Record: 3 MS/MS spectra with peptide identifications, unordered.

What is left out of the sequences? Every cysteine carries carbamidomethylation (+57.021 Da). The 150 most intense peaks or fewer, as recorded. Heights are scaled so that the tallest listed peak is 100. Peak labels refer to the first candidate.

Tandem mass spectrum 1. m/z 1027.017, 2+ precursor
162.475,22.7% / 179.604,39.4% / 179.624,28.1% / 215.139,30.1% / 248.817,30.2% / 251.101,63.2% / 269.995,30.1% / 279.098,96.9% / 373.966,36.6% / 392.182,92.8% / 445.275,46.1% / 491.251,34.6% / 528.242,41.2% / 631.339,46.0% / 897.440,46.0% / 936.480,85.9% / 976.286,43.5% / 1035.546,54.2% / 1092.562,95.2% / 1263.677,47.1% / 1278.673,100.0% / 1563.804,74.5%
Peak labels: y8 = 936.480; y9 +V = 1035.546; b2 +DY = 279.098; b3 +I = 392.182; b4 +V = 491.251; a2 = 251.101
Rank 1: DYIVANNEVVIVDEFTGR
Reliability: 90%
Alternative assignments: none in contention
Observed mass: 2052.019 Da

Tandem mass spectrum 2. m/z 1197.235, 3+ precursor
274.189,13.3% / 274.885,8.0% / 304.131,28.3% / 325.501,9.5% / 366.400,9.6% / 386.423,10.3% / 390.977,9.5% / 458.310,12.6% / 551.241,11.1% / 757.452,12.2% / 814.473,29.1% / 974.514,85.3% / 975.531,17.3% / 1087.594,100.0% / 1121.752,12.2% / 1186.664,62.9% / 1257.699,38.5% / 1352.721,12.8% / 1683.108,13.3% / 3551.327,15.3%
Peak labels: y2 +VR = 274.189; y4 +AI = 458.310; y7 +GLE = 757.452; y8 +G = 814.473; y9 +C = 974.514; y10 +L = 1087.594; y11 +V = 1186.664; y12 +A = 1257.699; b3 +M(+15.99)GV = 304.131
Rank 1: M(+15.99)GVLETSFKEECESDLFGEQAVLCGGLEAIVR
Reliability: 90%
Alternative assignments: none in contention
Observed mass: 3588.683 Da

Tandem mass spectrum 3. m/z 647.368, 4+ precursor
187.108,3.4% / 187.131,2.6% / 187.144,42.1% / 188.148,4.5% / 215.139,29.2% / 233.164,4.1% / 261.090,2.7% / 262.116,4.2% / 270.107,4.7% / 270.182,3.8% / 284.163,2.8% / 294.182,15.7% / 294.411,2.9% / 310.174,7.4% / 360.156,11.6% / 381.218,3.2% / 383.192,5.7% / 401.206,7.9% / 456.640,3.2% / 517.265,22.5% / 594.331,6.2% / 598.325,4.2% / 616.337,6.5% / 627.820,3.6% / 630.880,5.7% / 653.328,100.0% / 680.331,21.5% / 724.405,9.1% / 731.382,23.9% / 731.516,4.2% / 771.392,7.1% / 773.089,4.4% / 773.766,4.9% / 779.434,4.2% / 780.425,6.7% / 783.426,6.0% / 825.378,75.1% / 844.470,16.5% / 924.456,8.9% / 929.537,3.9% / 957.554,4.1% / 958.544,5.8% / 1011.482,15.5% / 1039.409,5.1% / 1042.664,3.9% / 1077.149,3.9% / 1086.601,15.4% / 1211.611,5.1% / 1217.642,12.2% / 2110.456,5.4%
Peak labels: y2 +YK = 310.174; y3 +A = 381.218; y5 +NV = 594.331; y6 +H = 731.382; y7 +I = 844.470; y8 +L = 957.554; y9 +E = 1086.601; y10 +M = 1217.642; y22^3 = 773.089; b3 +VGL = 270.182
Rank 1: VGLFGGAGVGKTVIIMELIHNVAYK
Reliability: 90%
Alternative assignments: none in contention
Observed mass: 2585.443 Da
Likely co-fragmented peptide: TLIDATLSLSVGDPFDFK/3 at m/z 647.01, with b2 = 215.139; y2 = 294.182; y5 = 653.328; y7 = 825.378; y8 = 924.456; y9 = 1011.482

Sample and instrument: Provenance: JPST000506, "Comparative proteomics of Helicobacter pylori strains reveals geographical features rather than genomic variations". Bacterial cell lysates digested with trypsin, with phosphopeptide analysis; LC-MS/MS on Q Exactive and TripleTOF 5600 instruments. Sample details: organism: Helicobacter pylori. Proteins were proteolysed with trypsin.